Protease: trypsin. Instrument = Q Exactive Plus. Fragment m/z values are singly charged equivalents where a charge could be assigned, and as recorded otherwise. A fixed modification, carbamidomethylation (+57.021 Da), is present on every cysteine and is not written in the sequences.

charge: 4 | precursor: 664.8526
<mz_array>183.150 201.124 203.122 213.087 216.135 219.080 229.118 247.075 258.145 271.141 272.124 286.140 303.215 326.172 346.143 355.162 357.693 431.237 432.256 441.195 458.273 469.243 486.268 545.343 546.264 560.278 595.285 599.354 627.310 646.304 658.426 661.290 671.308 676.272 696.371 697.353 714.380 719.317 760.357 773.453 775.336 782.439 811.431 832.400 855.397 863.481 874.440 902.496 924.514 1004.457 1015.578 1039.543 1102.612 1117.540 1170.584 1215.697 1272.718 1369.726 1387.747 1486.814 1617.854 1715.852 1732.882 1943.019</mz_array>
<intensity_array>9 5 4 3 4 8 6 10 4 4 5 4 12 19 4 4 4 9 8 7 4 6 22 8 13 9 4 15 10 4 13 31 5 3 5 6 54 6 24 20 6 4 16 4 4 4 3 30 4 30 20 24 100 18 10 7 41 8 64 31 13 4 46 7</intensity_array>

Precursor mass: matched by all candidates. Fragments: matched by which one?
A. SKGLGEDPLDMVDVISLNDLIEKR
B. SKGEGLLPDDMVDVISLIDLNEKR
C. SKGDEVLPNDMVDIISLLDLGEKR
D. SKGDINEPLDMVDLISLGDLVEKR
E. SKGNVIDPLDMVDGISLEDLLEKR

SKGNVIDPLDMVDGISLEDLLEKR, candidate E. Matched b and y ions stand at 6 for A, 4 for B, 3 for C, 3 for D and 24 for E.

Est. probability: 99%
Fragment assignments: 201.124 internal-IS, 213.087 internal-DP, 216.135 b2, 219.080 internal-DM-CO, 229.118 internal-ID, 247.075 internal-DM, 258.145 internal-EK, 271.141 internal-GNV, 272.124 internal-VDG, 286.140 internal-DGI, 303.215 y2, 326.172 internal-IDP, 346.143 internal-DMV, 357.693 b7++, 432.256 y3, 458.273 a5, 469.243 b5-NH3, 486.268 b5, 545.343 y4, 599.354 b6, 658.426 y5, 671.308 internal-PLDMVD, 696.371 b7-H2O, 697.353 b7-NH3, 714.380 b7, 773.453 y6, 811.431 b8, 902.496 y7, 924.514 b9, 1015.578 y8, 1039.543 b10, 1102.612 y9, 1170.584 b11, 1215.697 y10, 1272.718 y11, 1369.726 y12-H2O, 1387.747 y12, 1486.814 y13, 1617.854 y14, 1715.852 y15-NH3, 1732.882 y15, 1943.019 y17